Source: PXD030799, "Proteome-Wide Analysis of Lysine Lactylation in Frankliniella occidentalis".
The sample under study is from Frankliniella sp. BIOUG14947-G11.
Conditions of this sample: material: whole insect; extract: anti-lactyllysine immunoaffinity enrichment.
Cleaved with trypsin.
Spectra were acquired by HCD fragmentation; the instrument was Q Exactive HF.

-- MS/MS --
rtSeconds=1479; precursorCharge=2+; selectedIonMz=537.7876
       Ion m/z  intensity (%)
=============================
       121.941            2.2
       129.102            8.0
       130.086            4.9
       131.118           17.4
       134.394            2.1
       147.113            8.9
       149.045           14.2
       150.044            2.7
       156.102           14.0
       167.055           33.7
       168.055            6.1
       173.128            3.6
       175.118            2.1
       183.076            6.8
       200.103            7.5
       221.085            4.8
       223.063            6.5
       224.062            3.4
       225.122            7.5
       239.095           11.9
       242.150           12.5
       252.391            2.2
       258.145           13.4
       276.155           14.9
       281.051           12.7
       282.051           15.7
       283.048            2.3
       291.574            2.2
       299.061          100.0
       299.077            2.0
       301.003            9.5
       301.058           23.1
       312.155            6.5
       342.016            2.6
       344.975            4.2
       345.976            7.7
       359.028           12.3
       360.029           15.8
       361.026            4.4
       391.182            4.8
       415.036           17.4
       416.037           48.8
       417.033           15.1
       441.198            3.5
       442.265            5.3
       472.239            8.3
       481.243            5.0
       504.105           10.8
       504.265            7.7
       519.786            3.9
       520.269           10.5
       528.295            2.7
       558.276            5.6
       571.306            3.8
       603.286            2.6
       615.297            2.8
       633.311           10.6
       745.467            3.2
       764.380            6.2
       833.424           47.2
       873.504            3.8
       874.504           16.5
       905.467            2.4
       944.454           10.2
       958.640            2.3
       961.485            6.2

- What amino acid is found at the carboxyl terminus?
  It is lysine (K).

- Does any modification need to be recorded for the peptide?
  Yes, lactylation on K3.

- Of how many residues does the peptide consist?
  8 residues long.

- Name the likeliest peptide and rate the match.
  LQK(+72.02)ELDEK (fairly high)

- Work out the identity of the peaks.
  y6 at 833.424, y2 at 276.155, y2-H2O at 258.145, b2 at 242.150, y5 at 633.311, y7-NH3 at 944.454, y1 at 147.113, y7-H2O++ at 472.239, y1-H2O at 129.102, y4 at 504.265, b2-NH3 at 225.122, y7 at 961.485, internal K(+72.02)ELD at 558.276, b3 at 442.265, y7++ at 481.243, y1-NH3 at 130.086, y3 at 391.182, b4 at 571.306, y5-H2O at 615.297

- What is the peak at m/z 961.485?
  What appears at m/z 961.485 is y7, namely the last 7 residues (QKELDEK), charge 1+.

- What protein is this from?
  Carboxylic ester hydrolase (LOC113211352, A0A6J1SW47, Frankliniella occidentalis), residues 351 to 358.

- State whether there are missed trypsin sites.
  None were missed.

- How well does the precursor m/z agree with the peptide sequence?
  Calculation gives m/z 537.7875, hence an error of +0.2 ppm.